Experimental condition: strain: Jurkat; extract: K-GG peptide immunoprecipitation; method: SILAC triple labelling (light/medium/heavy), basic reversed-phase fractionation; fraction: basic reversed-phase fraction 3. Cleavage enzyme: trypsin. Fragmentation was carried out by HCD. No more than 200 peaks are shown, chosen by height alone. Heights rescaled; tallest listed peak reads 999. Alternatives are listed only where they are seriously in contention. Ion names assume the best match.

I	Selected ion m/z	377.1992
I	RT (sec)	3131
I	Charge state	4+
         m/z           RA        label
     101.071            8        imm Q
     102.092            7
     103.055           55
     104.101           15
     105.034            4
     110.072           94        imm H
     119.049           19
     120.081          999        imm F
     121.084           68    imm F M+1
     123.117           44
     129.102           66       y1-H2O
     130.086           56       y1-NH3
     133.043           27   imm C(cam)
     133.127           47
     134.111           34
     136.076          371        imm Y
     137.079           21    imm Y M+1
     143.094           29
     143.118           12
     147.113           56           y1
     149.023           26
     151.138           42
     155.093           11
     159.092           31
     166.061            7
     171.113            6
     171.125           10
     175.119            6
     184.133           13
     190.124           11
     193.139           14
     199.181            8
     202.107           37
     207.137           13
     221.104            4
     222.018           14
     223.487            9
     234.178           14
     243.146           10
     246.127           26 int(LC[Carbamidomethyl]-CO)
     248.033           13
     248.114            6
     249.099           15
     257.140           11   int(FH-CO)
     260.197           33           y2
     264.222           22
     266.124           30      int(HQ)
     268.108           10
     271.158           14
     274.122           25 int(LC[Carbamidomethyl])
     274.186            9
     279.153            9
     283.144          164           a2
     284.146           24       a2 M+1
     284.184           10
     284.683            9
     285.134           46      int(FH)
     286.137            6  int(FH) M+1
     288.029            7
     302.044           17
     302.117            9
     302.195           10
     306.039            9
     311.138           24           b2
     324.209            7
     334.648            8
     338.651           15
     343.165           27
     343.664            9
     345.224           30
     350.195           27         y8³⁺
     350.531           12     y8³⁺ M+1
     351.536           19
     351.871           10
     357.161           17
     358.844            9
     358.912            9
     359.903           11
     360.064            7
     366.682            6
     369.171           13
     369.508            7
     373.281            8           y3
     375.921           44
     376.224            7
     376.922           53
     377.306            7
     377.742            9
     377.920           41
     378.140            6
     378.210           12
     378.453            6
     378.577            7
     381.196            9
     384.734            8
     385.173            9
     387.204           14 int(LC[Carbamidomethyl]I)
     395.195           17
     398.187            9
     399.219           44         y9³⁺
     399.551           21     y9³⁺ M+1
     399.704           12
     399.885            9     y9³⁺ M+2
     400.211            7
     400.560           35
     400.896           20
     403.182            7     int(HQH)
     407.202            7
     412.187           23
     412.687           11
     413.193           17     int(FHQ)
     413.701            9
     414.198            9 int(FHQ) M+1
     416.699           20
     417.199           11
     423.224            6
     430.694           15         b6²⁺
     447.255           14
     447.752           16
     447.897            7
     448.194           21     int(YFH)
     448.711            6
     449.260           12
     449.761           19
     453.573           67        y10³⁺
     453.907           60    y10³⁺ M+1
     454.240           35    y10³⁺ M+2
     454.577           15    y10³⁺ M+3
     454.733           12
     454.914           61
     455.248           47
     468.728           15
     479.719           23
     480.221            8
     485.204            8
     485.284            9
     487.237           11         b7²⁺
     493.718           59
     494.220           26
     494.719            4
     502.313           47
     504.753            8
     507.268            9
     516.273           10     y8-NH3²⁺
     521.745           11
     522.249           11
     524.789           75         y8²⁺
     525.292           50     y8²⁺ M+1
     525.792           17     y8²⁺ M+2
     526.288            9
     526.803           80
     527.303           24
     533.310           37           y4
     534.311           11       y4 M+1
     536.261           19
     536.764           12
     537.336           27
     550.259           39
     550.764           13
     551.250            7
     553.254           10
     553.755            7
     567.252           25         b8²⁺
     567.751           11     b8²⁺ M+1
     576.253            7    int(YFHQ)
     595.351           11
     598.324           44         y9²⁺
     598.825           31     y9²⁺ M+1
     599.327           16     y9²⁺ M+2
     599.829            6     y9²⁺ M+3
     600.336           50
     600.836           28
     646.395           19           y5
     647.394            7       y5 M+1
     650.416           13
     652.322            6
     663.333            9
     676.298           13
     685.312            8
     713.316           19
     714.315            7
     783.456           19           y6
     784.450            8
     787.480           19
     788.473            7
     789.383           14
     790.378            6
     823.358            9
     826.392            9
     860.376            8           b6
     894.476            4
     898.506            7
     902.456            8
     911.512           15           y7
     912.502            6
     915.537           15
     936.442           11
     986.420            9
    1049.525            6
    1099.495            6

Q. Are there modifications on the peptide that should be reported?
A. Yes: carbamidomethylation on C8.

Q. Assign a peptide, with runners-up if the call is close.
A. FYFHQHLC[Carbamidomethyl]ILK
Probability correct: 0.99

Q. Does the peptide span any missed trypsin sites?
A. No missed cleavages.

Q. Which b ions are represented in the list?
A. b2, b6, b7 and b8.